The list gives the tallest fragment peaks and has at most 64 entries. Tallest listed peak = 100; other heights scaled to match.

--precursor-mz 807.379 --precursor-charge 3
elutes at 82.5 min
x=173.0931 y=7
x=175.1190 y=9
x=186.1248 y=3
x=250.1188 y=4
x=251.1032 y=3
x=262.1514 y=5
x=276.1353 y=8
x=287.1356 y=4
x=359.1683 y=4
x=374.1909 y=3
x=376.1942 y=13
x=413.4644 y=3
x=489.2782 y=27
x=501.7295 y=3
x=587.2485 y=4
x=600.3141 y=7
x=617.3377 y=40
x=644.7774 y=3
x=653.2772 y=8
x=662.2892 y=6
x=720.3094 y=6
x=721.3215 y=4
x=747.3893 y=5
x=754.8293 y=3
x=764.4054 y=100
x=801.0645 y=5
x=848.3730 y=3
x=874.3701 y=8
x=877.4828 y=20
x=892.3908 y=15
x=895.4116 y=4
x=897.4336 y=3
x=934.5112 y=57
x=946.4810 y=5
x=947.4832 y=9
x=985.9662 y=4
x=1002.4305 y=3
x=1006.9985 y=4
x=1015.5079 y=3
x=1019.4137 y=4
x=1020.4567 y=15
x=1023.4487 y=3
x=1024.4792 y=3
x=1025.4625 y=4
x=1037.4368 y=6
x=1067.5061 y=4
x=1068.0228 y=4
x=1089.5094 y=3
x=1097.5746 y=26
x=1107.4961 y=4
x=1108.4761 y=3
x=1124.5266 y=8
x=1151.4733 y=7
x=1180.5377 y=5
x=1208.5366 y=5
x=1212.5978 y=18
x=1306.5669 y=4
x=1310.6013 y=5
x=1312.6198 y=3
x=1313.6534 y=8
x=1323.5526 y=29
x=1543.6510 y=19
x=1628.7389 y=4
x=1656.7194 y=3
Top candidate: ATNYNRGDQSTDYGIFQINSR, near certain, 99%
Molecular formula: C102H154N32O37
Calculated mass: 2419.1153 Da
Bond coverage: 16 of 20
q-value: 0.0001
Protein match: Lysozyme C-2 (Lyz2, P08905)
Location: 60-80
Protein's organism: Mus musculus
Neutral mass: 2419.115 Da
Ions assigned: [(173.0931, "b2+"), (175.1190, "y1+"), (262.1514, "y2+"), (276.1353, "internal FQ"), (287.1356, "b3+"), (359.1683, "y3-NH3+"), (374.1909, "y6-NH3++"), (376.1942, "y3+"), (489.2782, "y4+"), (501.7295, "b9-H2O++"), (600.3141, "y5-NH3+"), (617.3377, "y5+"), (653.2772, "b12-H2O++"), (662.2892, "b12++"), (747.3893, "y6-NH3+"), (764.4054, "y6+"), (874.3701, "b8-H2O+"), (877.4828, "y7+"), (892.3908, "b8+"), (934.5112, "y8+"), (985.9662, "y17++"), (1002.4305, "b9-H2O+"), (1020.4567, "b9+"), (1067.5061, "y18++"), (1097.5746, "y9+"), (1107.4961, "b10+"), (1124.5266, "y19++"), (1180.5377, "a11+"), (1208.5366, "b11+"), (1212.5978, "y10+"), (1313.6534, "y11+"), (1323.5526, "b12+"), (1543.6510, "b14+"), (1628.7389, "a15+"), (1656.7194, "b15+")]

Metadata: Derived from Mus musculus. Digestion was done with trypsin. Which instrument and fragmentation? Orbitrap Exploris 480 and HCD.